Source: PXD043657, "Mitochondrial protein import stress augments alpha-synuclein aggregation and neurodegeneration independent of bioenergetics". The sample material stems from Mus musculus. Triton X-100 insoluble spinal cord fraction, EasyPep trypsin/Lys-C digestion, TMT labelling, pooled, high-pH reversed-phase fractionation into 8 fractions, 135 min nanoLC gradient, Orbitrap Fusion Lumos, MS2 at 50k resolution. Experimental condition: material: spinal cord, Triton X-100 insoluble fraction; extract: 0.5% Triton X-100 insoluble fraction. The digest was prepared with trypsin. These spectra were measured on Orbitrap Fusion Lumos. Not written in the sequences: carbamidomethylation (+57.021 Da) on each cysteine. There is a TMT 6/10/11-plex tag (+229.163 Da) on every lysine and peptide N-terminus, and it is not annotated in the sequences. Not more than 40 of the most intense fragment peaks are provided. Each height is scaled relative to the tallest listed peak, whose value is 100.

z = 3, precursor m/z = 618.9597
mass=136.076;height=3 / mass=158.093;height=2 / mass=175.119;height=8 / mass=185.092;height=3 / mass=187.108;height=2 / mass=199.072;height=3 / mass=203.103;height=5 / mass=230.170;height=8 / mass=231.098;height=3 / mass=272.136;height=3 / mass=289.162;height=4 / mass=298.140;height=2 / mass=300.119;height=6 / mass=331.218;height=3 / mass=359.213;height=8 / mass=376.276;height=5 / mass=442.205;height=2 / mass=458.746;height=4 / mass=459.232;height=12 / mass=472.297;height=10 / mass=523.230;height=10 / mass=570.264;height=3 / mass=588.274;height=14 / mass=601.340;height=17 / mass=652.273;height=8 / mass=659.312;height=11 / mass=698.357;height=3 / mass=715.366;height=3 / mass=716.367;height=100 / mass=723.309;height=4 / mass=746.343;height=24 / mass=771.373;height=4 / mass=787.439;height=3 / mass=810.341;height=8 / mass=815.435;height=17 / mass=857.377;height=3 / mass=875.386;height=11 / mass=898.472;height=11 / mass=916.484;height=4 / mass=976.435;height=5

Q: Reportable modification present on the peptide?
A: Yes. Reportable: oxidation on M12.

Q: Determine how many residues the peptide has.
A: Peptide length = 14 residues.

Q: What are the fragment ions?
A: 716.367 (b4), 746.343 (y7-CH4SO), 815.435 (b5), 601.340 (b3), 588.274 (y5-CH4SO), 459.232 (y4-CH4SO), 659.312 (y6-CH4SO), 875.386 (y8-CH4SO), 898.472 (b6-H2O), 472.297 (b2), 523.230 (y4), 652.273 (y5), 810.341 (y7), 230.170 (cleaved tag), 359.213 (b1), 175.119 (y1), 203.103 (int(TE-CO)), 976.435 (y9-CH4SO), 723.309 (y6), 916.484 (b6), 289.162 (y2), 787.439 (a5), 231.098 (int(TE)), 698.357 (b4-H2O), 272.136 (y2-NH3), 331.218 (a1), 158.093 (y1-NH3)

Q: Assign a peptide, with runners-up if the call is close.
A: ELEDVTESAESM[Oxidation]NR
Confidence in the match: near certain
Lower-ranked matches: none in contention

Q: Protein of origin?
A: Myosin-14 (Myh14, Q6URW6), residues 1927 to 1940.

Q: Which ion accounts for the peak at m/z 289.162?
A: m/z 289.162: y2, the last 2 residues (NR), charge 1+.

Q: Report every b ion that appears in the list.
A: b1, b2, b3, b4, b5 and b6.